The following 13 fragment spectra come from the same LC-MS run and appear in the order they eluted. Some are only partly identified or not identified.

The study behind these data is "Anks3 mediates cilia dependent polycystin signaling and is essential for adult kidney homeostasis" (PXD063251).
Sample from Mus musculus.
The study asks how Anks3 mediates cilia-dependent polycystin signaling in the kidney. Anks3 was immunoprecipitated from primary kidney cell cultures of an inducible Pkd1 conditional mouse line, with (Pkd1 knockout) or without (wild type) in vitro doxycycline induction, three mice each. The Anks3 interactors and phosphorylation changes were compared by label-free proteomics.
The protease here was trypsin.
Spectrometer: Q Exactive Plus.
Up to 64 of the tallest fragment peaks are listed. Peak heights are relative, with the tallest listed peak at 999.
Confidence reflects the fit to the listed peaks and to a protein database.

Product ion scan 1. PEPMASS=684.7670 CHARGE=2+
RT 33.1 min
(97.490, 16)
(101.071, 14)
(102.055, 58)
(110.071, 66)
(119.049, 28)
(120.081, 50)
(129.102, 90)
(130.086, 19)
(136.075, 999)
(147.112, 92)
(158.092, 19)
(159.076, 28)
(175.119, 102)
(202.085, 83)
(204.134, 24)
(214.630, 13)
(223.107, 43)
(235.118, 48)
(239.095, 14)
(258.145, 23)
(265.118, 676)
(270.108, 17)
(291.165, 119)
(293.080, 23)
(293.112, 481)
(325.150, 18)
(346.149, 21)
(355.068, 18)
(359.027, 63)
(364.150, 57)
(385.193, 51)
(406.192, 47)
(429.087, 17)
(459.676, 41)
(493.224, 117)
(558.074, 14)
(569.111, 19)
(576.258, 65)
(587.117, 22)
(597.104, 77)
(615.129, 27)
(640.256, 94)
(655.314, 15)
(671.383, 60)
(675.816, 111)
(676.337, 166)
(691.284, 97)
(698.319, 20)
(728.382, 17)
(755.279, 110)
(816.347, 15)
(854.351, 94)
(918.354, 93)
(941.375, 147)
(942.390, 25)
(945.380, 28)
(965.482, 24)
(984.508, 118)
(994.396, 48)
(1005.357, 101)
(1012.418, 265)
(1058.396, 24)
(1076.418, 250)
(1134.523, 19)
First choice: YEASYDM(ox)SDSGK
Confidence in the match: 99%
Also possible: none in contention
Explained peaks: 147.11 -> y1, 204.13 -> y2, 291.17 -> y3, 406.19 -> y4, 493.22 -> y5, 640.26 -> y6, 755.28 -> y7, 918.35 -> y8, 459.68 -> y8++, 1076.42 -> y10, 293.11 -> b2, 364.15 -> b3, 129.10 -> y1-H2O, 130.09 -> y1-NH3, 576.26 -> y6-CH4SO, 691.28 -> y7-CH4SO, 854.35 -> y8-CH4SO, 1012.42 -> y10-CH4SO, 265.12 -> a2, 159.08 -> int(AS), 102.06 -> imm(E), 136.08 -> imm(Y)

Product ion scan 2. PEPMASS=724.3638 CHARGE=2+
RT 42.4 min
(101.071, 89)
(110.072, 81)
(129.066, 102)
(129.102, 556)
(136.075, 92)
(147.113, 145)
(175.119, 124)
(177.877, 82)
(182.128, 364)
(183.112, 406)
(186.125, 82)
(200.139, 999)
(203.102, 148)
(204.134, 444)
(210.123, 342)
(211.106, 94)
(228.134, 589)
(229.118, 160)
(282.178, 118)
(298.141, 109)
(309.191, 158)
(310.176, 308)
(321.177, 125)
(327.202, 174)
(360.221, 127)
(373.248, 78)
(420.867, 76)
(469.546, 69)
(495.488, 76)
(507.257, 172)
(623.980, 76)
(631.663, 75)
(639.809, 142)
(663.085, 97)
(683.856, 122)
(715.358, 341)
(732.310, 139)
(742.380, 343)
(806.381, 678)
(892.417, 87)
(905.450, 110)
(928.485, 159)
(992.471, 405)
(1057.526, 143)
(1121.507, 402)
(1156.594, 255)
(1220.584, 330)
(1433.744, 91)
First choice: QVVESVGNQM(ox)GVGK
Confidence in the match: 99%
Also possible: none in contention
Explained peaks: 147.11 -> y1, 204.13 -> y2, 360.22 -> y4, 507.26 -> y5, 806.38 -> y8, 905.45 -> y9, 992.47 -> y10, 1121.51 -> y11, 1220.58 -> y12, 228.13 -> b2, 327.20 -> b3, 129.10 -> y1-H2O, 186.13 -> y2-H2O, 742.38 -> y8-CH4SO, 928.49 -> y10-CH4SO, 1057.53 -> y11-CH4SO, 1156.59 -> y12-CH4SO, 210.12 -> b2-H2O, 211.11 -> b2-NH3, 309.19 -> b3-H2O, 310.18 -> b3-NH3, 101.07 -> a1, 200.14 -> a2, 715.36 -> parent-H2O++, 229.12 -> int(VE)

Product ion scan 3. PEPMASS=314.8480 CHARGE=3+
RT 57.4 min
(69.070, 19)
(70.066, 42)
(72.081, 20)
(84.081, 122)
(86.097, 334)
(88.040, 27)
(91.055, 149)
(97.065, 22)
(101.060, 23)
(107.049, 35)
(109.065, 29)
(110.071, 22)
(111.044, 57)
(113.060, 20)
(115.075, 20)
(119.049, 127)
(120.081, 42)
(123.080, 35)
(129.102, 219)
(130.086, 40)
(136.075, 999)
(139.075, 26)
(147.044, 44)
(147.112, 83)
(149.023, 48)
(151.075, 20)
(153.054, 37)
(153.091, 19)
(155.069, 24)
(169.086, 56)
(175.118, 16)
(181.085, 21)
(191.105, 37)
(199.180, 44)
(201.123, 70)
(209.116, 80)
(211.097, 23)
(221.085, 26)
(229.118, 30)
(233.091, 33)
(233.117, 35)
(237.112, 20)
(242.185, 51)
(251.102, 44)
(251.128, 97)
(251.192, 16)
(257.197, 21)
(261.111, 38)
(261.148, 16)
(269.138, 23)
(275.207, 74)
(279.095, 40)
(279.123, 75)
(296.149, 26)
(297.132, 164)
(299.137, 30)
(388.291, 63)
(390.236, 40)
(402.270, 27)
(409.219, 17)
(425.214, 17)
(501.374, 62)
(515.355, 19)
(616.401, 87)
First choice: YYDILKK
Confidence in the match: 99%
Also possible: none in contention
Explained peaks: 147.11 -> y1, 275.21 -> y2, 388.29 -> y3, 501.37 -> y4, 251.19 -> y4++, 616.40 -> y5, 390.24 -> y6++, 129.10 -> y1-H2O, 130.09 -> y1-NH3, 257.20 -> y2-H2O, 299.14 -> a2, 201.12 -> int(DI-CO), 229.12 -> int(DI), 242.19 -> int(LK), 251.10 -> int(YD-CO), 279.10 -> int(YD), 84.08 -> imm(K-NH3), 86.10 -> imm(L/I), 88.04 -> imm(D), 136.08 -> imm(Y)

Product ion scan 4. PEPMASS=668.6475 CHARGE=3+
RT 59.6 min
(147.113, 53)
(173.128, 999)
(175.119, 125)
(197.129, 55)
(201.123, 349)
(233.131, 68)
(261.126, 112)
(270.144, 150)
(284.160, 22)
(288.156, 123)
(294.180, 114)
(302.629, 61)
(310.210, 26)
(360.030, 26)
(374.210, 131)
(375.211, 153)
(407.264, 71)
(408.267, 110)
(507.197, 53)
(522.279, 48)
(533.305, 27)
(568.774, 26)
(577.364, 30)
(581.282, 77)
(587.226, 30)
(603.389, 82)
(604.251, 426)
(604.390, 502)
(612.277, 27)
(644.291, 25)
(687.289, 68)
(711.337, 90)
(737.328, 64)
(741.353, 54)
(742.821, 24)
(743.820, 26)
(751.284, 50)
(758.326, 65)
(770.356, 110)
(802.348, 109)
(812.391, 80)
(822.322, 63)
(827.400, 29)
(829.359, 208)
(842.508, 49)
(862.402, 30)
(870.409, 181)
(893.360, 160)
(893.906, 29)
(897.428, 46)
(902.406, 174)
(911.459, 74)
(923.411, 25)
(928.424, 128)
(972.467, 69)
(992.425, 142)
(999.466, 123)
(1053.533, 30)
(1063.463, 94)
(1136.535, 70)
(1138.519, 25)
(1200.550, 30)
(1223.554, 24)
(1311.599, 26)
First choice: SLSLTQSSHAVAAM(ox)PC(cam)GDR
Confidence in the match: 99%
Also possible: none in contention
Explained peaks: 175.12 -> y1, 507.20 -> y4, 604.25 -> y5, 302.63 -> y5++, 751.28 -> y6, 822.32 -> y7, 893.36 -> y8, 992.43 -> y9, 1063.46 -> y10, 802.35 -> y15++, 902.41 -> y17++, 201.12 -> b2, 288.16 -> b3, 587.23 -> y5-NH3, 687.29 -> y6-CH4SO, 758.33 -> y7-CH4SO, 829.36 -> y8-CH4SO, 928.42 -> y9-CH4SO, 999.47 -> y10-CH4SO, 1223.55 -> y12-CH4SO, 742.82 -> y14-H2O++, 770.36 -> y15-CH4SO++, 870.41 -> y17-CH4SO++, 270.14 -> b3-H2O, 173.13 -> a2

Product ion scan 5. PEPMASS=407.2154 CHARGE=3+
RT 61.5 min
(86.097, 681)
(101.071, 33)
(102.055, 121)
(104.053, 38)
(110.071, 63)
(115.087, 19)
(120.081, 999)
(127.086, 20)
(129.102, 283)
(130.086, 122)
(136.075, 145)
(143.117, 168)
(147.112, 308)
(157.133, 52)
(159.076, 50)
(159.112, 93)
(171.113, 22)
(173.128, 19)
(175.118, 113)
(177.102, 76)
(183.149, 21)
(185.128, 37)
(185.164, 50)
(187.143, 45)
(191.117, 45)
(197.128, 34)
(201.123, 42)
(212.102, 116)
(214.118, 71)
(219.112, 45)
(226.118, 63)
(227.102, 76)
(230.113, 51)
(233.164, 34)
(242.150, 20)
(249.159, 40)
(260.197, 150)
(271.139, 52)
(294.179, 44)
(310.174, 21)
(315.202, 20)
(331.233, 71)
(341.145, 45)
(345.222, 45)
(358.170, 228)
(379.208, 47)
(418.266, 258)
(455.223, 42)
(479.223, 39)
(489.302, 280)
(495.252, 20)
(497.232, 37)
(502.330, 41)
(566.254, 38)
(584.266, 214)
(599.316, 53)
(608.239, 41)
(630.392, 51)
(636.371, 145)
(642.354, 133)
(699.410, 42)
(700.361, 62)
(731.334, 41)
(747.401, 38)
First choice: DKGGPEFASALK
Confidence in the match: 99%
Also possible: none in contention
Explained peaks: 147.11 -> y1, 260.20 -> y2, 331.23 -> y3, 418.27 -> y4, 489.30 -> y5, 636.37 -> y6, 358.17 -> b4, 455.22 -> b5, 584.27 -> b6, 731.33 -> b7, 129.10 -> y1-H2O, 130.09 -> y1-NH3, 201.12 -> y4-NH3++, 310.17 -> y6-NH3++, 747.40 -> y7-H2O, 226.12 -> b2-H2O, 227.10 -> b2-NH3, 341.15 -> b4-NH3, 219.11 -> b5-H2O++, 566.25 -> b6-H2O, 157.13 -> int(AL-CO), 159.08 -> int(AS), 185.13 -> int(AL), 212.10 -> int(GGP), 230.11 -> int(ASA), 86.10 -> imm(L/I), 102.06 -> imm(E), 120.08 -> imm(F)

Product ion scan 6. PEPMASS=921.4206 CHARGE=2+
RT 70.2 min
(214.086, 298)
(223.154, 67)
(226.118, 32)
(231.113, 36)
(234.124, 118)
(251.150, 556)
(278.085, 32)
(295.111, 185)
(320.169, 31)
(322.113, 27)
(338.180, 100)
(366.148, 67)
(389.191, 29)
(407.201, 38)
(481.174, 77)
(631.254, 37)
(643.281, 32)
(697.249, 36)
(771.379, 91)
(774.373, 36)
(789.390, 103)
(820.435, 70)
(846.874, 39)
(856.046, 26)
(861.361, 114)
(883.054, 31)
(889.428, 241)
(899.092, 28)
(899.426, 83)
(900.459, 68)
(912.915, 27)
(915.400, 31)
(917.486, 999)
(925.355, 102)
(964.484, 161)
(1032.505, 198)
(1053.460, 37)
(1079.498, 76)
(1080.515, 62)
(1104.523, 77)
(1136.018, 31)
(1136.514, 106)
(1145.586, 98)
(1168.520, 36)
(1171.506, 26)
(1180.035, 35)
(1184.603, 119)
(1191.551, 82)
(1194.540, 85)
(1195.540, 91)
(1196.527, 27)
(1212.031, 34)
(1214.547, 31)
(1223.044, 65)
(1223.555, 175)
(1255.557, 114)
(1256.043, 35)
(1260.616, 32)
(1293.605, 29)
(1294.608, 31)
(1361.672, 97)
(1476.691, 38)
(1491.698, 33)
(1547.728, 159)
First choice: FM(ox)ADTDLDPGC(cam)TLNKK
Confidence in the match: 99%
Also possible: none in contention
Explained peaks: 820.44 -> y7, 917.49 -> y8, 1032.51 -> y9, 1145.59 -> y10, 1260.62 -> y11, 1361.67 -> y12, 1476.69 -> y13, 1547.73 -> y14, 774.37 -> y14++, 295.11 -> b2, 366.15 -> b3, 481.17 -> b4, 697.25 -> b6, 925.36 -> b8, 900.46 -> y8-NH3, 231.11 -> b2-CH4SO, 861.36 -> b8-CH4SO, 889.43 -> parent-CH4SO++, 912.92 -> parent-NH3++, 643.28 -> int(PGC(cam)TLN)

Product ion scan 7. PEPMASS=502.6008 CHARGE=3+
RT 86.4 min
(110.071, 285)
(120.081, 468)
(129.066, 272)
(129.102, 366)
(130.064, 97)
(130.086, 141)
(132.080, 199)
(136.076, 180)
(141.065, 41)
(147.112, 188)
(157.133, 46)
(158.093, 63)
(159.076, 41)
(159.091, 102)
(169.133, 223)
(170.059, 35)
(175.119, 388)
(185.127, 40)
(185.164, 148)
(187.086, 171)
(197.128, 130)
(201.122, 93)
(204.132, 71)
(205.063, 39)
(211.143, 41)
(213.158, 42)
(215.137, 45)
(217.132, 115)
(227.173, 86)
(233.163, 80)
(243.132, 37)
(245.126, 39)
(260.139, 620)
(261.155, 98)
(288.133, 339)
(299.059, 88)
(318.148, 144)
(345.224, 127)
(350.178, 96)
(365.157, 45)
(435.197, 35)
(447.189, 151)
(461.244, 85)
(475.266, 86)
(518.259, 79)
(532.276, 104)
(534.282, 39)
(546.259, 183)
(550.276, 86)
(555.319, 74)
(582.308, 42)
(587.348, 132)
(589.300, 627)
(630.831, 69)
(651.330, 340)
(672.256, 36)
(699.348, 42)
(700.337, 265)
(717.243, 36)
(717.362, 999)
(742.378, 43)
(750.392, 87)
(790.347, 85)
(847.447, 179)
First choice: M(ox)GLEVIPVTSTTNK
Confidence in the match: 99%
Also possible: none in contention
Explained peaks: 147.11 -> y1, 261.16 -> y2, 550.28 -> y5, 651.33 -> y6, 750.39 -> y7, 847.45 -> y8, 205.06 -> b2, 318.15 -> b3, 447.19 -> b4, 546.26 -> b5, 129.10 -> y1-H2O, 130.09 -> y1-NH3, 532.28 -> y5-H2O, 141.07 -> b2-CH4SO, 518.26 -> a5

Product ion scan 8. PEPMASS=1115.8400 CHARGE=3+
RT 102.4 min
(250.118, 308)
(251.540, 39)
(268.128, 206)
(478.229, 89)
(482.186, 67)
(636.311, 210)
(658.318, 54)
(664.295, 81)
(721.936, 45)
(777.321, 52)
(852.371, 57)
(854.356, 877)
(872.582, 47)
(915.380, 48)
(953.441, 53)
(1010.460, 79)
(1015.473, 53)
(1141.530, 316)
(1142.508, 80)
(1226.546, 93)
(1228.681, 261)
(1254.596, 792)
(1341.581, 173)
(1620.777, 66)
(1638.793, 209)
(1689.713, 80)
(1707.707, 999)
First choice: GPEGPPEPPPADIPSTVPGPDDSEGTTDTSLC(cam)R
Confidence in the match: 90%
Also possible: none in contention
Explained peaks: 636.31 -> y5, 852.37 -> y7, 953.44 -> y8, 1010.46 -> y9, 1226.55 -> y11, 1341.58 -> y12, 777.32 -> y14++, 1707.71 -> y16, 854.36 -> y16++, 664.30 -> b7, 1141.53 -> b12, 1254.60 -> b13, 1638.79 -> b17, 1689.71 -> y16-H2O, 1620.78 -> b17-H2O, 478.23 -> int(PEGPP), 482.19 -> int(PGPDD)

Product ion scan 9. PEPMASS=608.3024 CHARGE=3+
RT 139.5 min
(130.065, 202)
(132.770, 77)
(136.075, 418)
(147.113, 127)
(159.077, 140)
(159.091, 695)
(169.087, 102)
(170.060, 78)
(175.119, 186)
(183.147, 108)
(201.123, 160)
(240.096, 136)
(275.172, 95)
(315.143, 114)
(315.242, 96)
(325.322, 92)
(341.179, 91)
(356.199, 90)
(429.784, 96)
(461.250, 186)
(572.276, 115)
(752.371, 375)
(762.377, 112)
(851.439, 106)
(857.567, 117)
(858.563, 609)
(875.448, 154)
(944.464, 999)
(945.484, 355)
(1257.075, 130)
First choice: IQNMGLWEVYQWQK
Confidence in the match: 90%
Also possible: none in contention
Explained peaks: 147.11 -> y1, 275.17 -> y2, 461.25 -> y3, 752.37 -> y5, 851.44 -> y6, 572.28 -> y4-NH3, 136.08 -> imm(Y), 159.09 -> imm(W)

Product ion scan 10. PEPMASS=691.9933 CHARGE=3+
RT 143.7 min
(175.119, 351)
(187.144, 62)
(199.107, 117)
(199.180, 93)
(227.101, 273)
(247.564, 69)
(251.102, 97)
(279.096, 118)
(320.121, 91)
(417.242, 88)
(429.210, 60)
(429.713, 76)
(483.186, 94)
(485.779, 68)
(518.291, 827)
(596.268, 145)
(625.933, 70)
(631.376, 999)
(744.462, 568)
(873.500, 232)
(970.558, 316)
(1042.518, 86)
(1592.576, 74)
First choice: YDFGIYDDDPEIITLER
Confidence in the match: 99%
Also possible: none in contention
Explained peaks: 175.12 -> y1, 417.24 -> y3, 518.29 -> y4, 631.38 -> y5, 744.46 -> y6, 873.50 -> y7, 970.56 -> y8, 485.78 -> y8++, 279.10 -> b2, 483.19 -> b4, 596.27 -> b5, 251.10 -> a2, 199.11 -> int(PE-CO), 227.10 -> int(PE), 320.12 -> int(DFG)

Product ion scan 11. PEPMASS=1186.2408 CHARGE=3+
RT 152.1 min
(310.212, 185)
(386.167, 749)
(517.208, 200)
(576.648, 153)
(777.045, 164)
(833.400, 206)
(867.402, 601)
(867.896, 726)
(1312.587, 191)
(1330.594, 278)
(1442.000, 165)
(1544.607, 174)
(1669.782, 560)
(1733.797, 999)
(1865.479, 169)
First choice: NEAAMPTADAGSTLPVIAIPGIM(ox)EDELEQTGAEAK
Confidence in the match: 60%
Also possible: none in contention
Explained peaks: 833.40 -> y8, 1733.80 -> y16, 867.40 -> y16++, 386.17 -> b4, 517.21 -> b5, 1330.59 -> b14, 1669.78 -> y16-CH4SO, 1312.59 -> b14-H2O, 310.21 -> int(LPV)

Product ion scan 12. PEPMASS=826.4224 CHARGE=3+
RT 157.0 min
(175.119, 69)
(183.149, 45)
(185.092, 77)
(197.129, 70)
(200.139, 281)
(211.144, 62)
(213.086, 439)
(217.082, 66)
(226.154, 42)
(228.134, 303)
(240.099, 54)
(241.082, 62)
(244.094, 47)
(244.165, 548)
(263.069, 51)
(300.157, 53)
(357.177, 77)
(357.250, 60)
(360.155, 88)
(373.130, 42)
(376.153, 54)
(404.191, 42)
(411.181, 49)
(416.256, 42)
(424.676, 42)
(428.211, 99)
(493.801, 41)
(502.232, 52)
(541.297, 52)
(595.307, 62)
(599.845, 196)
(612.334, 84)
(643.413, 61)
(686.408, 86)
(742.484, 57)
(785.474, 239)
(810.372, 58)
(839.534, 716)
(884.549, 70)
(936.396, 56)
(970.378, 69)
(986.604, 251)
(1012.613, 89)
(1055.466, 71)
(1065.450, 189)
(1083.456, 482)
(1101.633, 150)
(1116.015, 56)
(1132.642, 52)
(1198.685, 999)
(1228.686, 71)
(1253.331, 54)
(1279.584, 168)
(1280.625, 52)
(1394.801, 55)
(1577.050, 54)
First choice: IPPSGGEGDGSEPVPDFPVLLLER
Confidence in the match: 90%
Also possible: none in contention
Explained peaks: 175.12 -> y1, 643.41 -> y5, 742.48 -> y6, 839.53 -> y7, 986.60 -> y8, 493.80 -> y8++, 1101.63 -> y9, 1198.69 -> y10, 599.85 -> y10++, 1394.80 -> y12, 211.14 -> b2, 1083.46 -> b12, 1279.58 -> b14, 936.40 -> b11-H2O, 1065.45 -> b12-H2O, 183.15 -> a2, 1055.47 -> a12, 185.09 -> int(PS), 197.13 -> int(PV), 213.09 -> int(PD), 217.08 -> int(SE), 244.09 -> int(GGE), 360.16 -> int(PDF)

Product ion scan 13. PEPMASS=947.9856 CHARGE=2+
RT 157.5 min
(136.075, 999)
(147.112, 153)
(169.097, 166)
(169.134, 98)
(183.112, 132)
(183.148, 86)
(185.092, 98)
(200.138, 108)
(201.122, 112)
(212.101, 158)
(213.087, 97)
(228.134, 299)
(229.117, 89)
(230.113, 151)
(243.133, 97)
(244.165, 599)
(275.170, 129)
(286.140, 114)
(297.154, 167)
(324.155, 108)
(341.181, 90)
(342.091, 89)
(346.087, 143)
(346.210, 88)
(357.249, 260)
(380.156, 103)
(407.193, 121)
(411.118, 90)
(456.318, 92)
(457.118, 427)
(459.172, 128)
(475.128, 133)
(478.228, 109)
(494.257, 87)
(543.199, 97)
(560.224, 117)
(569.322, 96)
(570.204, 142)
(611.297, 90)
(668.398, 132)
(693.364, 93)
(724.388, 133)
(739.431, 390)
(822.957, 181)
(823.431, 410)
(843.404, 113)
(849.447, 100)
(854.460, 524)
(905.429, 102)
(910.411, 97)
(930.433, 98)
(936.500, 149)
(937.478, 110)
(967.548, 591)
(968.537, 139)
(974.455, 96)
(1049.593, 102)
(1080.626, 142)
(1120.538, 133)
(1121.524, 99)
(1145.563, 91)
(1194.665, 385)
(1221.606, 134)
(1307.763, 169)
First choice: EDDDLLNLIDAPDVLPK
Confidence in the match: 99%
Also possible: none in contention
Explained peaks: 147.11 -> y1, 244.17 -> y2, 357.25 -> y3, 456.32 -> y4, 668.40 -> y6, 739.43 -> y7, 854.46 -> y8, 967.55 -> y9, 1080.63 -> y10, 1194.67 -> y11, 1307.76 -> y12, 475.13 -> b4, 342.09 -> b3-H2O, 457.12 -> b4-H2O, 570.20 -> b5-H2O, 910.41 -> b8-H2O, 346.09 -> int(DDD), 459.17 -> int(DDDL)